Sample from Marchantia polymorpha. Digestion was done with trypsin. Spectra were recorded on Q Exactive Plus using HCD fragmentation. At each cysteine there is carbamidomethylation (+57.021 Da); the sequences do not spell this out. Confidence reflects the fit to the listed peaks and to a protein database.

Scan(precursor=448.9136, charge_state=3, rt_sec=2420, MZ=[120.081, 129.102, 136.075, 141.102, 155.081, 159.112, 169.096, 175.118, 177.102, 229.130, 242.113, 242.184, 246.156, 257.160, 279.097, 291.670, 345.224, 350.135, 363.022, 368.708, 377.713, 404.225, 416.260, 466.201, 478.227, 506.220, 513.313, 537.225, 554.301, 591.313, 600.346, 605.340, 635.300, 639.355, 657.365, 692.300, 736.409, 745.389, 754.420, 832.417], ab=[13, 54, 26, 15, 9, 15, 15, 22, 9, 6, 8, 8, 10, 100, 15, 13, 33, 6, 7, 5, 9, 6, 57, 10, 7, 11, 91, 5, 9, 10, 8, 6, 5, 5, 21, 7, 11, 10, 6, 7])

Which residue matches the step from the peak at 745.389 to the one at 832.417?
The gap equals 87.028 and corresponds to serine (S), which has a residue mass of 87.032.

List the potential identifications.
1) IKYDAPGSPAVAR - 98%

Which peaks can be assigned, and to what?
[(257.160, "y5++"), (513.313, "y5+"), (416.260, "y4+"), (345.224, "y3+"), (136.075, "imm. Y"), (175.118, "y1+"), (657.365, "y7+"), (279.097, "internal-YD"), (169.096, "internal-AP"), (141.102, "internal-AP-CO"), (291.670, "y6-H2O++"), (736.409, "y8-H2O+"), (745.389, "b7+"), (591.313, "b5+"), (246.156, "y2+"), (377.713, "y8++"), (155.081, "internal-PG"), (600.346, "y6+"), (242.184, "b2+"), (242.113, "internal-PGS"), (478.227, "internal-KYDA"), (832.417, "b8+"), (754.420, "y8+"), (404.225, "y9-H2O++"), (350.135, "internal-YDA"), (229.130, "y2-NH3+"), (368.708, "y8-H2O++"), (639.355, "y7-H2O+")]